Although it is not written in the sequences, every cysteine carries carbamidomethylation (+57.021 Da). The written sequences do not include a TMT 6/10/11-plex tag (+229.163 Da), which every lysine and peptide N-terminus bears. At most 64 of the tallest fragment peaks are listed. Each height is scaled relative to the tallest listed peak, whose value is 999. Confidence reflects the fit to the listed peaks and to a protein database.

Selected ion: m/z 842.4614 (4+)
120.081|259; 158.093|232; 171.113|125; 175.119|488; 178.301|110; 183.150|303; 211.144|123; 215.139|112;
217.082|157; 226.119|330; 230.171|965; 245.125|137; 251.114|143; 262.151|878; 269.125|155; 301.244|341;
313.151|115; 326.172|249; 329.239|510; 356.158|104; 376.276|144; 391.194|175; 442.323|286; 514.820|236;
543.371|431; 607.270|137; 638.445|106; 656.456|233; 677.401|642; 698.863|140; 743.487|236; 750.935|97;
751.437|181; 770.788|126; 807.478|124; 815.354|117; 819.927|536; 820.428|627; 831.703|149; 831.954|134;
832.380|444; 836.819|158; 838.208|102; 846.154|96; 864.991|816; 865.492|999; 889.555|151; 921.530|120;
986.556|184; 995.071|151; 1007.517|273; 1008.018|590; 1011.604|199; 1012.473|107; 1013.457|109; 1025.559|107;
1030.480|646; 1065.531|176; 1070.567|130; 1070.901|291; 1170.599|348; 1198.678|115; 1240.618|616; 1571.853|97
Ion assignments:
865.492,b13²⁺ isotope
230.171,intact tag
262.151,y2
864.991,b13²⁺
1030.480,y9
677.401,b10²⁺
820.428,y14²⁺ isotope
1240.618,y11
1008.018,y17²⁺ isotope
819.927,y14²⁺
329.239,b1
175.119,y1
832.380,y7
543.371,b3
301.244,a1
226.119,int(PQ)
183.150,int(PL-CO)
442.323,b2
1007.517,y17²⁺
120.081,imm F
326.172,int(PLD)
514.820,b7²⁺
743.487,b5
656.456,b4
158.093,y1-NH3
1011.604,b7-NH3
391.194,y3
217.082,int(SE)
698.863,y12²⁺
245.125,y2-NH3
607.270,y5
807.478,b12²⁺
211.144,int(PL)
921.530,b14²⁺
815.354,y7-NH3
313.151,int(PQS)
215.139,int(LT)
1013.457,y9-NH3
1012.473,y9-H2O
638.445,b4-H2O
838.208,precursor-NH3⁴⁺
750.935,b11²⁺
What it could be:
  VLTLSERPLDFLDLERPLPTPQSEESR, 99%
PTMs: only the fixed ones; Formula: C146[13C]4H245N38[15N]O48; Calculated mass: 3365.8034 Da; Precursor mass error: +3.9 ppm; Backbone bonds with an ion: 19 of 26; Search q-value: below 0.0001; Protein: Mitochondrial fission factor (Mff, Q6PCP5); Location: 93-119; Taxon: Mus musculus; Stretches of unproven order: E6-R7, P8-D10, P17-L18, P19-T20, P21-Q22, S23-E24

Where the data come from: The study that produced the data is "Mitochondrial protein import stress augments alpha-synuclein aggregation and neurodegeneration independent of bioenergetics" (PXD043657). Source species: Mus musculus. Sample conditions: material: spinal cord, Triton X-100 insoluble fraction; extract: 0.5% Triton X-100 insoluble fraction. Proteolytic enzyme: trypsin. The mass spectrometer was Orbitrap Fusion Lumos.